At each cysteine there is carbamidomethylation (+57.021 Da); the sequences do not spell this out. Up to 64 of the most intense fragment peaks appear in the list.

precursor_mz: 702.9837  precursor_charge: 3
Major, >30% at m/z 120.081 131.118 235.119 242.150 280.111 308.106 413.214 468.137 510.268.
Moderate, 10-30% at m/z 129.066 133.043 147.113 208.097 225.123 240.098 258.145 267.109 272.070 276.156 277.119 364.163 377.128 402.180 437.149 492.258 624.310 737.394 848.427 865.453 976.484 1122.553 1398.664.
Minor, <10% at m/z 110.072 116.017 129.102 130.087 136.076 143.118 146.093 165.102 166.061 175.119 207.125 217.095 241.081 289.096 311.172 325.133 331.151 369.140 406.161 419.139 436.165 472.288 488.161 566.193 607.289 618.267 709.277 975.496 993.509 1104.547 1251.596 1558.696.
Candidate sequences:
1. IQCFCFEEQQLNPHEK, probability 99%
PTMs: only the fixed ones
Formula: C91H135N25O29S2
Cleavages seen: 14 of 15
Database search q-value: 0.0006
Order not fixed by the main ion series: I1-Q2
Fragment matches:
  110.072 Imm-H
  120.081 Imm-F
  129.102 y1-H2O
  130.087 y1-NH3
  133.043 Imm-C(cam)
  147.113 y1
  207.125 int PH-CO
  225.123 b2-NH3
  235.119 int PH
  242.150 b2
  258.145 y2-H2O
  267.109 int HE
  276.156 y2
  277.119 int FE
  280.111 int CF-CO
  289.096 int QC
  308.106 int CF
  364.163 int PHE
  402.180 b3
  406.161 int FEE
  413.214 y3
  419.139 int CFE-H2O
  436.165 int QCF
  437.149 int CFE
  468.137 int CFC
  492.258 y4-H2O
  510.268 y4
  566.193 int CFEE
  607.289 y5-NH3
  624.310 y5
  709.277 b5
  737.394 y6
  848.427 y7-NH3
  865.453 y7
  975.496 y8-H2O
  976.484 y8-NH3
  993.509 y8
  1104.547 y9-H2O
  1122.553 y9
  1251.596 y10
  1398.664 y11
  1558.696 y12

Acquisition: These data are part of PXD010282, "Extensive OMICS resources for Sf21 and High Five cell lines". Species listed for the study: Spodoptera frugiperda and Trichoplusia ni. Experimental condition: strain: Sf21; material: cells; extract: tryptic peptides, high pH reversed-phase prefractionated; method: MaxQuant Andromeda peak list, HCD FTMS. Peptides were produced with trypsin as the protease. These are deconvoluted peaks, so an ion of higher charge, the precursor included, can appear at its 1+ m/z.